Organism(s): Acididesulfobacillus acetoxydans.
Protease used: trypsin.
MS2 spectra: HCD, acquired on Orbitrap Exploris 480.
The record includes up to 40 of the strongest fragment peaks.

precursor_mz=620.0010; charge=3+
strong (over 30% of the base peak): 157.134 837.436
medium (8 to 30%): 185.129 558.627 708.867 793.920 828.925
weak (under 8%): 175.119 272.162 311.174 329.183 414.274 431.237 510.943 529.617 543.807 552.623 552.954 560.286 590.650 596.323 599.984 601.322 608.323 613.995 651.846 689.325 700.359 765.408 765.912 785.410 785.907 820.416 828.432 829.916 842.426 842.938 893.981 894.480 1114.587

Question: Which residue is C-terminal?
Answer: Arginine, i.e. R.

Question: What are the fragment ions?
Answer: 175.119 y1, 431.237 y3, 560.286 y4, 689.325 y5, 543.807 y8^2, 601.322 y9^2, 651.846 y10^2, 708.867 y11^2, 765.408 y12^2, 793.920 y13^2, 529.617 y13^3, 837.436 y14^2, 558.627 y14^3, 893.981 y15^2, 596.323 y15^3, 185.129 b2, 272.162 b3, 329.183 b4, 700.359 y11-NH3^2, 785.410 y13-NH3^2, 828.432 y14-H2O^2, 828.925 y14-NH3^2, 311.174 b4-H2O, 157.134 a2, 613.995 prec-H2O^3, 765.912 y12^2 iso1, 785.907 y13-NH3^2 iso1, 894.480 y15^2 iso1

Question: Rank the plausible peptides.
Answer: ALSGINTDRLKEEQQR
ID confidence: 99%